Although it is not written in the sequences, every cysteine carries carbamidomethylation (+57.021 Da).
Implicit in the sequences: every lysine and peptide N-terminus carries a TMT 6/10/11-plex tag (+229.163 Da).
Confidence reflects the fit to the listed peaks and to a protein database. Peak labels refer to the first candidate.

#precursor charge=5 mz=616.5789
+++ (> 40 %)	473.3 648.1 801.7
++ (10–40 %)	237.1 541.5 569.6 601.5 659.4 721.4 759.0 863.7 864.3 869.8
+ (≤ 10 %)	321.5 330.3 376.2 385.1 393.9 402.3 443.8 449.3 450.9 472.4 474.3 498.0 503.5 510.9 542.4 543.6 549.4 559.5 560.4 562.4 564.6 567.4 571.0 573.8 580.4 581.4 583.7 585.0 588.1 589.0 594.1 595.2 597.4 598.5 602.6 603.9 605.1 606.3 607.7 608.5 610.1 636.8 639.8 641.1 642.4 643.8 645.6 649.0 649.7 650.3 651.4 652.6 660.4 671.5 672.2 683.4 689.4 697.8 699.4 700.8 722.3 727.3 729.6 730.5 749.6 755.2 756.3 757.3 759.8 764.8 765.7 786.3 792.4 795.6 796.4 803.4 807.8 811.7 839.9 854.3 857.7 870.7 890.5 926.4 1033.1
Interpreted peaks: 237.1 is y2++, 330.3 is y3++, 376.2 is y1+, 473.3 is y2+, 474.3 is y2+ iso1, 651.4 is b4-H2O+, 659.4 is y3+, 660.4 is y3+ iso1, 729.6 is y11++, 811.7 is b11++
Proposed peptide: VINLGKPLTNLGTATLNIQWPK
ID confidence: 0.99
Mods: only the fixed ones | Elemental formula: C134[13C]12H243N32[15N]3O36 | Monoisotopic mass: 3077.8574 Da | Error: +0.2 ppm | Protein match: Integrin alpha-6 (ITGA6, P23229) | Position in protein: 875-896 | Organism: Homo sapiens

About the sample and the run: Biological source: Homo sapiens. The digestion used trypsin. Data were collected with CID fragmentation on Orbitrap Fusion Lumos. Fragment tolerance: 0.5 m/z.